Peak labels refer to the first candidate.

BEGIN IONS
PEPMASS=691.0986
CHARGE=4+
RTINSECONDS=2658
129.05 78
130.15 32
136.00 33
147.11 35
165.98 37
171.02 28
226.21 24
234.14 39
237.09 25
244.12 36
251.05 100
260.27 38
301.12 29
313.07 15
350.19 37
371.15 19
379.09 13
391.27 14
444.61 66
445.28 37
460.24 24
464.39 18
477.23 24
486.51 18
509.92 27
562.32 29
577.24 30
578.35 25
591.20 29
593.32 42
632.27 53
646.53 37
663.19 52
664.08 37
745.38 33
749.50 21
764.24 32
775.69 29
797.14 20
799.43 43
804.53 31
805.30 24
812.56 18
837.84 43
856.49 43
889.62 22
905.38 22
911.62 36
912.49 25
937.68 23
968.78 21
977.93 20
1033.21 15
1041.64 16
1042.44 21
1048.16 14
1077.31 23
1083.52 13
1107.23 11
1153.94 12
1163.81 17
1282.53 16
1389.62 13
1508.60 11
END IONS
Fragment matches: {"147.11": "y1+ +K", "260.27": "y2+ +L", "1389.62": "y12+", "764.24": "y13++ +H", "509.92": "y13+++", "799.43": "y14++ +A", "856.49": "y15++ +N", "1041.64": "y18++ +EIQ", "837.84": "y22+++", "251.05": "b2+ +IH", "350.19": "b3+ +V", "937.68": "b17++", "129.05": "y1-H2O+", "371.15": "y3-H2O+", "905.38": "b8-NH3+"}
Call: IHVSDQEIQNAHASLDDTRLEELK
Posterior probability: 90%
Runners-up: n/a
Modified residues: none | Intensity explained: 31% | Order not shown by the fragments: I1-H2, S4-Q6, E7-Q9, A13-D17, T18-E22

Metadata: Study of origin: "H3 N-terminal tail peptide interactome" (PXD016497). Sample species: Xenopus laevis. Sample details: material: egg extract; extract: biotinylated H3.3 N-terminal tail peptide pull-down, streptavidin beads. Peptides were produced with trypsin as the protease. Acquisition details: instrument Orbitrap Fusion, fragmentation HCD. Expect fragment mass errors of up to 0.5 m/z.